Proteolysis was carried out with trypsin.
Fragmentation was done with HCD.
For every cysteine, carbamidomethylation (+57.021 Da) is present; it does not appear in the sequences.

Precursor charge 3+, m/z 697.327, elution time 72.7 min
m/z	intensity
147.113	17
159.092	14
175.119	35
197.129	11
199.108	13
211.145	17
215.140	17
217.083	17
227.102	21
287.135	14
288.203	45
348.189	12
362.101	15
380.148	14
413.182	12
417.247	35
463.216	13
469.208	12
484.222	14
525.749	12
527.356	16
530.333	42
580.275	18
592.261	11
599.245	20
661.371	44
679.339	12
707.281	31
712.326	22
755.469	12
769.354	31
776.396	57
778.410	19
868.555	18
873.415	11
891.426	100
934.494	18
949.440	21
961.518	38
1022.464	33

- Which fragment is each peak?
  175.12: y1 +R | 288.20: y2 +L | 417.25: y3 +E | 530.33: y4 +I | 661.37: y5 +M | 776.40: y6 +D | 891.43: y7 +D | 1022.46: y8 +M | 211.15: b2 +LP | 712.33: b6 | 769.35: b7 +G | 873.42: y7-H2O | 949.44: b9-H2O | 199.11: int PT | 227.10: int PE | 362.10: int MDD | 413.18: int PEW | 484.22: int PEWA | 599.25: int PEWAD | 159.09: imm. W

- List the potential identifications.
  LPEWADGPTTMDDMIELR, 0.99

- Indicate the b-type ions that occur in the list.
  b2, b6 and b7.

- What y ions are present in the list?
  y1, y2, y3, y4, y5, y6, y7 and y8.

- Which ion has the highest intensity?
  The ion observed at m/z 891.426 is y7. It represents the last 7 residues (DDMIELR), charge 1+.

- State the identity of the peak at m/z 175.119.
  Assignment for m/z 175.119: y1, i.e. the last residue (R), charge 1+.